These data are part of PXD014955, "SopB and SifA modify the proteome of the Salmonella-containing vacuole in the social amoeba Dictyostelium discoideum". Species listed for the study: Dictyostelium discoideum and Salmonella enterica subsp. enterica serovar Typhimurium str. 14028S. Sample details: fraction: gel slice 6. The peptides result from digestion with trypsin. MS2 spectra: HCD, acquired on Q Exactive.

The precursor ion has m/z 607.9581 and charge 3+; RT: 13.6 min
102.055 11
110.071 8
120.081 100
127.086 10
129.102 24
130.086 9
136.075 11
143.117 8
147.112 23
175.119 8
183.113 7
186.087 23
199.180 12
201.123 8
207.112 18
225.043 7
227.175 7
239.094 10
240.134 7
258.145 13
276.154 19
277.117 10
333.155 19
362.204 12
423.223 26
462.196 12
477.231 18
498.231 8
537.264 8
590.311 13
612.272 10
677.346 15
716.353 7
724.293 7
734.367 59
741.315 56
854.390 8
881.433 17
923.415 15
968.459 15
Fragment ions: imm(E) (102.06), imm(F) (120.08), y(1)-H2O (129.10), y(1)-NH3 (130.09), y(1) (147.11), int LS-H2O (183.11), int AN (186.09), int LS (201.12), int GSI-H2O (240.13), int GSI (258.15), y(3) (362.20), y(4) (477.23), b(5) (498.23), y(5) (590.31), b(7) (612.27), y(6) (677.35), y(7)-H2O (716.35), b(8)-NH3 (724.29), y(7) (734.37), b(8) (741.32), b(9) (854.39), y(8) (881.43), b(10)-H2O (923.42), y(9) (968.46)
Hits: {"[Carbamidomethyl]-TPGANGGELSFGSIDNTK": 0.60}
Neutral mass: 1820.852 Da